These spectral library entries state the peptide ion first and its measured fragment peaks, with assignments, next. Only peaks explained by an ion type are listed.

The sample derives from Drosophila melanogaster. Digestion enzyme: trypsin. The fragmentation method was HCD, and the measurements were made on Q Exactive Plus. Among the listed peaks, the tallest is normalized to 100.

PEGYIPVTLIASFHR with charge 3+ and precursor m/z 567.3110
120.081 (I=21) (imm(F))
136.076 (I=20) (imm(Y))
157.134 (I=9) (int. IA-CO)
169.134 (I=11) (int. PV-CO)
175.119 (I=28) (y1)
185.128 (I=11) (int. IA)
187.145 (I=13) (int. TL-CO)
197.129 (I=8) (int. PV)
199.108 (I=19) (a2)
215.139 (I=9) (int. TL)
227.102 (I=15) (b2)
280.165 (I=19) (int. PVT-H2O)
284.124 (I=10) (b3)
298.176 (I=10) (int. PVT)
312.178 (I=8) (y2)
350.135 (I=8) (int. EGY)
365.704 (I=10) (y6++)
419.194 (I=13) (a4)
447.187 (I=24) (b4)
459.247 (I=12) (y3)
532.277 (I=17) (a5)
546.279 (I=44) (y4)
560.272 (I=80) (b5)
570.830 (I=13) (y10++)
617.316 (I=100) (y5)
730.400 (I=63) (y6)
756.392 (I=12) (b7)
839.429 (I=27) (b8-H2O)
843.483 (I=26) (y7)
857.439 (I=22) (b8)
944.532 (I=42) (y8)
970.526 (I=10) (b9)
1140.649 (I=21) (y10)
Probability correct: 99%

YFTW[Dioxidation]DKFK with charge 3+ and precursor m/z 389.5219
84.081 (I=27) (imm(K-NH3))
120.081 (I=67) (imm(F))
129.102 (I=33) (y1-H2O)
130.087 (I=7) (y1-NH3)
136.076 (I=100) (imm(Y))
147.113 (I=13) (y1)
276.171 (I=4) (y2-H2O)
283.144 (I=14) (a2)
294.181 (I=3) (y2)
369.676 (I=3) (y5-NH3++)
405.250 (I=2) (y3-NH3)
419.708 (I=3) (y6-H2O++)
422.276 (I=3) (y3)
428.714 (I=23) (y6++)
493.243 (I=4) (y7-H2O++)
502.248 (I=21) (y7++)
537.302 (I=6) (y4)
755.372 (I=6) (y5)
856.420 (I=10) (y6)
Probability correct: 90%

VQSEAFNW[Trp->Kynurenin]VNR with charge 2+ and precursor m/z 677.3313
101.072 (I=7) (imm(Q))
102.055 (I=5) (imm(E))
120.081 (I=14) (imm(F))
175.119 (I=17) (y1)
211.108 (I=27) (b2-NH3)
216.098 (I=5) (int. QS)
217.082 (I=6) (int. SE)
228.134 (I=59) (b2)
289.161 (I=8) (y2)
315.166 (I=9) (b3)
388.230 (I=5) (y3)
518.238 (I=6) (int. NW[Trp->Kynurenin]VN)
578.304 (I=7) (y4)
618.792 (I=13) (y10-H2O++)
692.347 (I=20) (y5)
839.413 (I=24) (y6)
910.454 (I=22) (y7)
1039.498 (I=13) (y8)
1108.518 (I=6) (y9-H2O)
1126.528 (I=100) (y9)
1237.553 (I=7) (y10-NH3)
Probability correct: 90%